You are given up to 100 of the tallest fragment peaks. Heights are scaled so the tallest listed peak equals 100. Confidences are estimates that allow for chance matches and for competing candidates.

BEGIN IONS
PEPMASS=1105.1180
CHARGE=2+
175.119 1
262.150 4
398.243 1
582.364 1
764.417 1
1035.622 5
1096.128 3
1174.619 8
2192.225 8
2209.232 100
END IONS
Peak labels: 175.119 y1 +R; 262.150 y2 +S; 1174.619 y11; 398.243 b4; 582.364 b6 +LA; 1035.622 b10; 1096.128 parent-H2O²⁺; 2209.232 parent
Hits:
* VINALAKPIDGRGEIIASESR (confidence 0.90)
Calculated monoisotopic mass: 2208.2226 Da
Backbone bonds with an ion: 5 of 20
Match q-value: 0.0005
Measured neutral mass: 2208.221 Da

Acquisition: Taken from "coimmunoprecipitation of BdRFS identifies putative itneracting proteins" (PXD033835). This one is from Brachypodium distachyon. Recorded for this sample: material: leaf; health: healthy; extract: co-immunoprecipitation eluate, in-gel trypsin digest. For digestion, trypsin was used. Analysis was carried out on Q Exactive HF. Multiply charged fragments may be listed at their singly charged m/z, since the data were charge-deconvoluted.